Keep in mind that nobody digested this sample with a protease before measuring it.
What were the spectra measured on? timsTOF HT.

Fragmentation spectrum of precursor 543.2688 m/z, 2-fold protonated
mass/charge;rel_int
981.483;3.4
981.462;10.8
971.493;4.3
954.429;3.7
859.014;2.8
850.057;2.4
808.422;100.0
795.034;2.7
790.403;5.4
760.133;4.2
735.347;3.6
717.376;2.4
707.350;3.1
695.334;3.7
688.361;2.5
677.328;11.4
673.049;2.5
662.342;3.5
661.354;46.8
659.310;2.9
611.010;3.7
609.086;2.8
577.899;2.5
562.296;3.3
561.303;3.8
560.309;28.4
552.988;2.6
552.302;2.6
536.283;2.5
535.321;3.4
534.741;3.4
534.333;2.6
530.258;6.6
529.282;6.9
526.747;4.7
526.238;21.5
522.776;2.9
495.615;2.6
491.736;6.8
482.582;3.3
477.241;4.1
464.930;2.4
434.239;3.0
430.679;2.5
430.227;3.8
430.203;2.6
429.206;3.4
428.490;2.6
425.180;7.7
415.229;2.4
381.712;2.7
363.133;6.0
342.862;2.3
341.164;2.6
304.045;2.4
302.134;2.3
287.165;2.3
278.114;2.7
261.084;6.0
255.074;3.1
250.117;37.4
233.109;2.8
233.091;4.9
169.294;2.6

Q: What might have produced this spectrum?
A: NYFTKGGADL
Estimated confidence: confident, 99%

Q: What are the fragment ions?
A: 808.42 is y8, 661.35 is y7, 250.12 is a2, 560.31 is y6, 526.24 is b4, 425.18 is b3, 261.08 is b2-NH3, 790.40 is y8-H2O, 971.49 is y9, 477.24 is y9-H2O²⁺, 954.43 is b9, 434.24 is int(FTKG), 278.11 is b2